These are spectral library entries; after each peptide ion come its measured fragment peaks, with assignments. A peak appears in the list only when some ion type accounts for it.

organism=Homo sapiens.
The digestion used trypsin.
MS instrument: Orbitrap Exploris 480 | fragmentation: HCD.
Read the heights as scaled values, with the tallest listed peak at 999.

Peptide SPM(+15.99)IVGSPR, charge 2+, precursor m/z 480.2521
peak 157.0972 341 <a(2)>; peak 175.1189 95 <y(1)>;
peak 185.0923 112 <b(2)>; peak 233.1316 218 <M(+15.99)I-28 internal>;
peak 245.0958 113 <PM(+15.99) internal>; peak 255.1452 104 <y(2)-17>;
peak 261.1271 97 <M(+15.99)I internal>; peak 268.1297 86 <b(3)-64>;
peak 272.1720 52 <y(2)>; peak 332.1273 208 <b(3)>;
peak 356.2109 226 <y(7)-64(2+)>; peak 388.2103 62 <y(7)(2+)>;
peak 404.7378 127 <y(8)-64(2+)>; peak 416.2252 719 <y(4)>;
peak 417.2153 68 <a(4)>; peak 436.7366 614 <y(8)(2+)>;
peak 445.2114 222 <b(4)>; peak 448.2537 176 <precursor-64(2+)>;
peak 471.2472 61 <precursor-18(2+)>; peak 515.2938 999 <y(5)>;
peak 544.2802 63 <b(5)>; peak 628.3779 601 <y(6)>;
peak 711.4160 230 <y(7)-64>; peak 775.4118 290 <y(7)>
Probability: 0.99

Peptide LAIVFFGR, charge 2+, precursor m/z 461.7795
peak 120.0809 149 <Imm-F>; peak 157.1335 388 <a(2)>;
peak 185.1286 484 <b(2)>; peak 298.2122 151 <b(3)>;
peak 313.1765 110 <y(5)(2+)>; peak 379.2089 127 <y(3)>;
peak 526.2767 742 <y(4)>; peak 625.3452 999 <y(5)>;
peak 738.4309 654 <y(6)>; peak 809.4678 247 <y(7)>
Probability: 0.99

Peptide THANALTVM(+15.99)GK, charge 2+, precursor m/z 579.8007
peak 129.1022 82 <y(1)-18>; peak 130.0862 43 <y(1)-17>;
peak 147.1127 45 <y(1)>; peak 204.1343 138 <y(2)>;
peak 211.1190 122 <a(2)>; peak 221.1028 67 <b(2)-18>;
peak 239.1139 999 <b(2)>; peak 287.1711 72 <y(3)-64>;
peak 310.1510 277 <b(3)>; peak 351.1698 175 <y(3)>;
peak 424.1932 55 <b(4)>; peak 450.2376 74 <y(4)>;
peak 495.2312 96 <b(5)>; peak 497.2772 45 <y(10)-64(2+)>;
peak 529.2767 237 <y(10)(2+)>; peak 547.8013 373 <precursor-64(2+)>;
peak 551.2852 67 <y(5)>; peak 570.7957 91 <precursor-18(2+)>;
peak 608.3141 84 <b(6)>; peak 664.3703 44 <y(6)>;
peak 671.4079 56 <y(7)-64>; peak 691.3520 47 <b(7)-18>;
peak 709.3608 36 <b(7)>; peak 735.4073 91 <y(7)>;
peak 785.4528 94 <y(8)-64>; peak 790.4210 41 <b(8)-18>;
peak 808.4271 40 <b(8)>; peak 849.4492 225 <y(8)>;
peak 856.4881 391 <y(9)-64>; peak 920.4871 599 <y(9)>;
peak 955.4655 42 <b(9)>
Probability: 0.99